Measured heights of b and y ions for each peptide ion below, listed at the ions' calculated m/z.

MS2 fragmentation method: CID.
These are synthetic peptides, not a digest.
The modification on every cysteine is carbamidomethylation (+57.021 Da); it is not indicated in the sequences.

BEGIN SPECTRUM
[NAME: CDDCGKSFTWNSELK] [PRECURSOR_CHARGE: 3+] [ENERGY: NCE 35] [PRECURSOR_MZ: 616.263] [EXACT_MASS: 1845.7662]
# m/e,Rel. Int.,Ion
786.362,1000,y13²⁺
776.394,690,y6
590.314,510,y5
877.441,480,y7
728.848,420,y12²⁺
648.833,240,y11²⁺
843.875,240,y14²⁺
476.271,220,y4
260.197,210,y2
391.092,180,b3
439.224,160,y7²⁺
276.065,150,b2
536.197,150,b9²⁺
608.144,140,b5
729.774,140,b12²⁺
794.296,140,b13²⁺
736.239,120,b6
970.339,120,b8
551.122,100,b4
1071.387,100,b9
512.759,90,y8²⁺
556.275,90,y9²⁺
485.673,80,b8²⁺
1111.542,70,y9
389.239,60,y3
686.258,60,b11²⁺
823.271,60,b7
850.838,60,b14²⁺
1024.510,60,y8
388.701,50,y6²⁺
629.237,50,b10²⁺
412.139,30,b7²⁺
620.322,30,y10²⁺
368.623,20,b6²⁺
1257.466,20,b10
END SPECTRUM

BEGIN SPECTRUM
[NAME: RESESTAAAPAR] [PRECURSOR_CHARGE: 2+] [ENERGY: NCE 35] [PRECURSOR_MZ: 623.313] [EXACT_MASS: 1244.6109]
# m/e,Rel. Int.,Ion
903.417,1000,b9
744.400,645,y8
1071.506,581,b11
502.226,548,b4
1089.517,484,y11
832.380,323,b8
960.474,323,y10
485.283,226,y5
761.342,226,b7
500.738,194,b10²⁺
545.262,194,y11²⁺
343.209,161,y3
556.320,161,y6
873.442,161,y9
414.246,129,y4
372.704,97,y8²⁺
373.183,97,b3
589.258,97,b5
657.368,97,y7
286.151,65,b2
329.188,65,y7²⁺
452.212,65,b9²⁺
536.257,65,b11²⁺
1000.469,65,b10
381.175,32,b7²⁺
480.741,32,y10²⁺
END SPECTRUM

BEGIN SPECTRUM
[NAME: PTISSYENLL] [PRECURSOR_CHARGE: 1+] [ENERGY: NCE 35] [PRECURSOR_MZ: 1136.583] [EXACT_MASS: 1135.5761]
# m/e,Rel. Int.,Ion
1005.489,1000,b9
892.405,210,b8
778.362,180,b7
649.319,100,b6
938.483,40,y8
651.335,30,y5
738.367,30,y6
825.399,30,y7
399.224,20,b4
486.256,20,b5
END SPECTRUM

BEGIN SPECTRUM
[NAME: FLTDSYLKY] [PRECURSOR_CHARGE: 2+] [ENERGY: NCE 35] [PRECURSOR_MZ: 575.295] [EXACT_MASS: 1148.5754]
# m/e,Rel. Int.,Ion
889.430,1000,y7
261.160,280,b2
968.509,270,b8
840.414,230,b7
310.176,160,y2
788.383,140,y6
484.758,110,b8²⁺
182.081,100,y1
673.356,90,y5
362.207,70,b3
423.260,50,y3
477.234,50,b4
586.324,40,y4
727.330,40,b6
1002.514,30,y8
445.219,20,y7²⁺
564.266,20,b5
END SPECTRUM

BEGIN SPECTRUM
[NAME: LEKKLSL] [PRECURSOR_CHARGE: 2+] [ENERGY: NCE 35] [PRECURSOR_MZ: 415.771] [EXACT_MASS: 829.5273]
# m/e,Rel. Int.,Ion
588.408,1000,y5
359.229,420,y6²⁺
243.134,290,b2
350.224,290,b6²⁺
717.451,250,y6
460.313,120,y4
699.440,120,b6
219.134,100,y2
612.408,90,b5
294.708,60,y5²⁺
499.324,50,b4
132.102,40,y1
332.218,30,y3
306.708,20,b5²⁺
371.229,20,b3
END SPECTRUM

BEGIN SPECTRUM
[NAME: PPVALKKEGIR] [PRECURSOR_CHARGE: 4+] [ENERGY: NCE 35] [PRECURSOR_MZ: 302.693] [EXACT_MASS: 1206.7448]
# m/e,Rel. Int.,Ion
370.905,1000,y10³⁺
457.793,280,y8²⁺
365.732,130,y6²⁺
365.218,120,b4
507.327,60,y9²⁺
175.119,40,y1
294.181,40,b3
345.224,40,y3
422.274,40,y7²⁺
474.267,40,y4
288.203,30,y2
281.852,20,y7³⁺
338.554,10,y9³⁺
367.750,10,b7²⁺
END SPECTRUM

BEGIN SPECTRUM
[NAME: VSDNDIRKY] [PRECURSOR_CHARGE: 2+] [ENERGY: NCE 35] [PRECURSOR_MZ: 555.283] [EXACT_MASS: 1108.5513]
# m/e,Rel. Int.,Ion
505.749,1000,y8²⁺
462.233,523,y7²⁺
404.719,431,y6²⁺
464.746,338,b8²⁺
579.361,292,y4
466.277,169,y3
808.431,169,y6
928.485,154,b8
531.205,138,b5
923.458,138,y7
694.388,123,y5
800.390,108,b7
182.081,77,y1
1010.490,62,y8
187.108,46,b2
310.176,46,y2
302.135,31,b3
416.178,31,b4
644.289,15,b6
END SPECTRUM

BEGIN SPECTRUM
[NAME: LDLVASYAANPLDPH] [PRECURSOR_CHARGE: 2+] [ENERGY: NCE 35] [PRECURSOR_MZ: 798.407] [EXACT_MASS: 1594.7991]
# m/e,Rel. Int.,Ion
578.293,1000,y5
1228.657,810,b12
1018.520,600,b10
1343.684,580,b13
692.336,510,y6
834.410,420,y8
763.373,410,y7
368.156,380,y3
253.130,290,y2
904.477,240,b9
1084.506,240,y10
1155.543,240,y11
997.474,180,y9
762.403,150,b7
833.440,150,b8
441.271,50,b4
512.308,50,b5
342.202,40,b3
599.340,40,b6
1254.611,30,y12
481.241,20,y4
684.351,20,y13²⁺
1115.573,20,b11
741.865,10,y14²⁺
END SPECTRUM

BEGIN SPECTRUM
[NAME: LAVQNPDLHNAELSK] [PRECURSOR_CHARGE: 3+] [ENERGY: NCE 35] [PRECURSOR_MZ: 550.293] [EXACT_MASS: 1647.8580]
# m/e,Rel. Int.,Ion
732.876,1000,y13²⁺
683.341,350,y12²⁺
619.312,300,y11²⁺
768.394,270,y14²⁺
456.251,210,y8²⁺
562.291,120,y10²⁺
185.128,70,b2
738.378,60,b7
284.197,30,b3
526.298,30,b5
412.255,20,b4
661.352,20,y6
399.709,10,y7²⁺
END SPECTRUM

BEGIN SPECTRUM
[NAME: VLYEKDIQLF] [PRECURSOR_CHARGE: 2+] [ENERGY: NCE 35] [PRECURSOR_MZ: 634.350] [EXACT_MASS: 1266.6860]
# m/e,Rel. Int.,Ion
551.811,1000,b9²⁺
989.530,610,b8
1055.541,460,y8
495.269,270,b8²⁺
528.274,250,y8²⁺
279.170,240,y2
861.472,190,b7
505.266,160,b4
1102.614,150,b9
213.160,120,b2
892.477,110,y7
763.435,90,y6
407.229,80,y3
376.223,50,b3
584.816,40,y9²⁺
520.313,20,y4
748.388,20,b6
END SPECTRUM

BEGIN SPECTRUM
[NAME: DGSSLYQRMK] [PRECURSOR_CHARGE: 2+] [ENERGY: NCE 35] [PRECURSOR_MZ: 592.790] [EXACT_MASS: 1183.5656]
# m/e,Rel. Int.,Ion
535.277,1000,y9²⁺
725.376,340,y5
562.313,170,y4
506.766,110,y8²⁺
434.254,90,y3
463.250,90,y7²⁺
1038.467,90,b9
838.460,80,y6
925.492,80,y7
907.427,60,b8
454.217,50,b8²⁺
260.088,30,b3
419.734,30,y6²⁺
460.204,30,b5
278.153,20,y2
363.192,20,y5²⁺
519.737,20,b9²⁺
751.326,20,b7
623.267,10,b6
END SPECTRUM

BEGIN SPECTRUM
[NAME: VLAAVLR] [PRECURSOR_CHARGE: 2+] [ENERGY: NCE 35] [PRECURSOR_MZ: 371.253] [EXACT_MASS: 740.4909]
# m/e,Rel. Int.,Ion
529.346,1000,y5
213.160,410,b2
458.309,110,y4
284.197,70,b3
387.271,70,y3
355.234,50,b4
175.119,30,y1
288.203,30,y2
454.302,30,b5
642.430,30,y6
321.719,10,y6²⁺
END SPECTRUM